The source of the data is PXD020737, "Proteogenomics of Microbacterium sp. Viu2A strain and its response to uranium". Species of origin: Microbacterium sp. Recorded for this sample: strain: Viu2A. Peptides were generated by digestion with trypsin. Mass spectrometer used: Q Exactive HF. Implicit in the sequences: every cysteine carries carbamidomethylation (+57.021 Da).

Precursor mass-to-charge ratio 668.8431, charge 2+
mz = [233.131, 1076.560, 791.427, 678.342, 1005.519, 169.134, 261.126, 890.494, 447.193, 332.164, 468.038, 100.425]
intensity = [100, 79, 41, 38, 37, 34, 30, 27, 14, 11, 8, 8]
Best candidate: M[+15.9949]IADVLAETTTR - fairly high
Monoisotopic mass: 1335.6704 Da
Bond coverage: 5 of 11
Observed mass: 1335.672 Da
Peaks accounted for: 233.131: a(2), 261.126: b(2), 332.164: b(3), 447.193: b(4), 678.342: y(6), 791.427: y(7), 890.494: y(8), 1005.519: y(9), 1076.560: y(10)